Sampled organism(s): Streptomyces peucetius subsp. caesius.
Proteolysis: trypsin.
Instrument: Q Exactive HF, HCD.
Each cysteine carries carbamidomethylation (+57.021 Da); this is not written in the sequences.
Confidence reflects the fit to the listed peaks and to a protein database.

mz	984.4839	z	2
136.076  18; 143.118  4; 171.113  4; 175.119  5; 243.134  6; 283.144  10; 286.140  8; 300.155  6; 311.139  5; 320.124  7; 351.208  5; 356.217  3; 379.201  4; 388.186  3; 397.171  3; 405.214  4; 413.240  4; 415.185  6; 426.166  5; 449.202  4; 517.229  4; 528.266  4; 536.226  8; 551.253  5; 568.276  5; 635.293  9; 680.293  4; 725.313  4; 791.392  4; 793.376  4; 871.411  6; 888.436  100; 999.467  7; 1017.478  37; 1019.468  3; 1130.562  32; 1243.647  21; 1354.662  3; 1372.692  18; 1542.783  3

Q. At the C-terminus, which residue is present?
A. Arginine (R)

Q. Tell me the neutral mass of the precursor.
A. First m/z − 1.00728, then × 2: 1966.953 Da.

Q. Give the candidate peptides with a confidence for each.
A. YFDGLELLEPGVVSCNR
Confidence: 99%

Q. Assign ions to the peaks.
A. 175.119 is y1; 536.226 is y4; 635.293 is y5; 888.436 is y8; 1017.478 is y9; 1130.562 is y10; 1243.647 is y11; 1372.692 is y12; 1542.783 is y14; 311.139 is b2; 426.166 is b3; 725.313 is b6; 871.411 is y8-NH3; 999.467 is y9-H2O; 283.144 is a2; 143.118 is internal GL-CO; 171.113 is internal GL; 243.134 is internal LE; 286.140 is internal DGL; 300.155 is internal GLE; 320.124 is internal FDG; 356.217 is internal LEL; 413.240 is internal GLEL; 415.185 is internal DGLE; 136.076 is imm(Y)

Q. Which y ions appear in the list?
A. y1, y4, y5, y8, y9, y10, y11, y12 and y14.